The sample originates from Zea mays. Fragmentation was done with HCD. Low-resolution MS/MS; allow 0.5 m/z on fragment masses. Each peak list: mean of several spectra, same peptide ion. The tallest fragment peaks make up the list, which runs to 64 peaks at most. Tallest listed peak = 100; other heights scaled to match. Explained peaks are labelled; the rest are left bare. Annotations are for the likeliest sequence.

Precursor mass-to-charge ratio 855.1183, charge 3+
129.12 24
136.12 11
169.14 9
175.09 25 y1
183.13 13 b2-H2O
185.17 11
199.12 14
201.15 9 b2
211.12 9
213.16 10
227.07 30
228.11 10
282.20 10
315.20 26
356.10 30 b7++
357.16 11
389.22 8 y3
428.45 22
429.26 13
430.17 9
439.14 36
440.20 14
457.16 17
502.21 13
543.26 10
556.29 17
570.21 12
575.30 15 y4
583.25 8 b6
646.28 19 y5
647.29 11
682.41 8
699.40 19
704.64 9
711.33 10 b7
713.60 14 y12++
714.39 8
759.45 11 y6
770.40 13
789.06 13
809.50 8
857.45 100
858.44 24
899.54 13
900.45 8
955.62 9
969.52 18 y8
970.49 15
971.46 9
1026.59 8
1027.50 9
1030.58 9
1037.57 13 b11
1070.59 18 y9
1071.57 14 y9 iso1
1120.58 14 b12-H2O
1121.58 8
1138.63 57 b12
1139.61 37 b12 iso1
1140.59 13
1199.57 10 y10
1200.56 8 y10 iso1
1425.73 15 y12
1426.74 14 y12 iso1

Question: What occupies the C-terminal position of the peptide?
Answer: R, that is, arginine.

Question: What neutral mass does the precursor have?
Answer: Computed: 2562.333 Da. Method: (m/z − 1.00728) × 3.

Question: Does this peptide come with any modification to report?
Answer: Modifications to report: none.

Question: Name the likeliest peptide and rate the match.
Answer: ISEGPVKPASATPEETLPLAWVDR (0.99)

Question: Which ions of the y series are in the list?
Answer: y1, y3, y4, y5, y6, y8, y9, y10 and y12.

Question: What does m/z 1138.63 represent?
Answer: The annotation at m/z 1138.63 is b12, which stands for the first 12 residues (ISEGPVKPASAT), charge 1+.

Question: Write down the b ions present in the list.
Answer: b2, b6, b7, b11 and b12.